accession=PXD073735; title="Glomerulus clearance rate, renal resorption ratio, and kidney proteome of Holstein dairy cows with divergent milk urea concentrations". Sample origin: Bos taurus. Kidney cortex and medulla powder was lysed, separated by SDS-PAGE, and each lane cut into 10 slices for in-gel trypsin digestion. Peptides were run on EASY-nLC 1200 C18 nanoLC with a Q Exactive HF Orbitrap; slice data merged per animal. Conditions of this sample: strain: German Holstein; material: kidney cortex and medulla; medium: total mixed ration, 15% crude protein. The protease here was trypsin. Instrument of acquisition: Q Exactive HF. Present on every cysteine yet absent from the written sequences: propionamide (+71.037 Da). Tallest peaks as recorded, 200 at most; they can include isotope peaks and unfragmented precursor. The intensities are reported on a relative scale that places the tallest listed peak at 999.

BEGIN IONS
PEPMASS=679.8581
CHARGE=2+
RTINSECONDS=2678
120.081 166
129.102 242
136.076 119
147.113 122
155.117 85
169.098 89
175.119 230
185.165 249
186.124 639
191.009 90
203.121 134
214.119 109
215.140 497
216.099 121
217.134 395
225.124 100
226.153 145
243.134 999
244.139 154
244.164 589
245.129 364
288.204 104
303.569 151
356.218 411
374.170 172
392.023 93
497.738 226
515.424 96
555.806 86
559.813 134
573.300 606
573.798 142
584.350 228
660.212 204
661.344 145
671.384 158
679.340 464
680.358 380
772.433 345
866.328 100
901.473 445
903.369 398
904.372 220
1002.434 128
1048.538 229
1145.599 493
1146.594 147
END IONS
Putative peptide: NVPFETSPQAIR
Reliability: 99%
Other candidates: none close
Chemical formula: C60H95N17O19 | Calculated mass: 1357.6990 Da | Source protein: Two pore channel 3 (TPC3, C4IXV8) | Residues: 44-55 | Order not shown by the fragments: N1-V2, P8-A10
Fragment assignments: immonium F at 120.081 | y1 at 175.119 | a2 at 186.124 | b2 at 214.119 | y2 at 288.204 | internal PFE at 374.170 | y10²⁺ at 573.300 | y10²⁺ iso1 at 573.798 | y5 at 584.350 | y6 at 671.384 | y7 at 772.433 | y8 at 901.473 | y9 at 1048.538 | y10 at 1145.599 | y10 iso1 at 1146.594